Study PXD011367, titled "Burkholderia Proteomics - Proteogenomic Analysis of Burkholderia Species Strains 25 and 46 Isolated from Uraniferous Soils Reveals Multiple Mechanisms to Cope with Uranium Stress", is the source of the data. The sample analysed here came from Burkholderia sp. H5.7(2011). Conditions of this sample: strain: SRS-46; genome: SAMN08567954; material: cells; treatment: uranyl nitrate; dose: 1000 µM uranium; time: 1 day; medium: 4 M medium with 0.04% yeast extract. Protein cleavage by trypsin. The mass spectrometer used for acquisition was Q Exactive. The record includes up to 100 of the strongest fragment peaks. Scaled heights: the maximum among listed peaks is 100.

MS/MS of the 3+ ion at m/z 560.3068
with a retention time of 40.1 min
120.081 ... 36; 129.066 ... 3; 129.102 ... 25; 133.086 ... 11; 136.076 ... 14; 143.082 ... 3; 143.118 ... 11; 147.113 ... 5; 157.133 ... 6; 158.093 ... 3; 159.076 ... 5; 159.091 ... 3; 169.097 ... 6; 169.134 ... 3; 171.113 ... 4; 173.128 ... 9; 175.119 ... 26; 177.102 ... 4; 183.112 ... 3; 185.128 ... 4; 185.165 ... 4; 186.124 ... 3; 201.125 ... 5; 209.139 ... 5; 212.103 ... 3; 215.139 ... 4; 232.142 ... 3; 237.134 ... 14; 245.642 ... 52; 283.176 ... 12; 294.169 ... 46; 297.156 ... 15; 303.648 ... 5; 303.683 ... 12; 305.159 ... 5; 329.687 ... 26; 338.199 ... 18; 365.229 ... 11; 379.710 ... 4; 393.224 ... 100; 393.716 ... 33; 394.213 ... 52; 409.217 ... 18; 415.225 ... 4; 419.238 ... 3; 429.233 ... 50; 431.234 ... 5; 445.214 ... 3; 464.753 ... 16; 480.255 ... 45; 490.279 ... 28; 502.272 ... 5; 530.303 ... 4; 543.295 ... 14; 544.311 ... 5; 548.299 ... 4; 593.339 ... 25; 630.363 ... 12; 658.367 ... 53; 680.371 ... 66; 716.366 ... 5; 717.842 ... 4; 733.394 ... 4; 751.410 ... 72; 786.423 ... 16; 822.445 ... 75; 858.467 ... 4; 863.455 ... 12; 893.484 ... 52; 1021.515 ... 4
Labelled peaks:
175.119	y(1)+ +R
409.217	y(3)+ +SF
480.255	y(4)+ +A
593.339	y(5)+ +L
680.371	y(6)+ +S
751.410	y(7)+ +A
822.445	y(8)+ +A
893.484	y(9)+ +A
237.134	b(2)+ +HV
393.224	b(4)+ +GV
490.279	b(5)+ +P
245.642	b(5)++
294.169	b(6)++ +P
658.367	b(7)+ +A
329.687	b(7)++
786.423	b(8)+ +Q
393.716	b(8)++
429.233	b(9)++ +A
464.753	b(10)++ +A
158.093	y(1)-NH3+
305.159	y(2)-NH3+
733.394	y(7)-H2O+
502.272	y(10)-H2O++
209.139	a(2)+
365.229	a(4)+
143.082	internal AA
157.133	internal LA-CO
159.076	internal AS
169.097	internal PA
173.128	internal SL-CO
183.112	internal SL-H2O
185.128	internal LA
201.125	internal SL
297.156	internal PAQ
120.081	F immonium
Proposed sequence: HVGVPPAQAAASLASFR
Probability correct: 99%
Modified residues: none; Elemental formula: C75H119N23O21; Theoretical neutral mass: 1677.8951 Da; Mass error: +2.1 ppm; Backbone bonds with an ion: 13 of 16; Residues the ladder does not order: H1-V2, G3-V4, S15-F16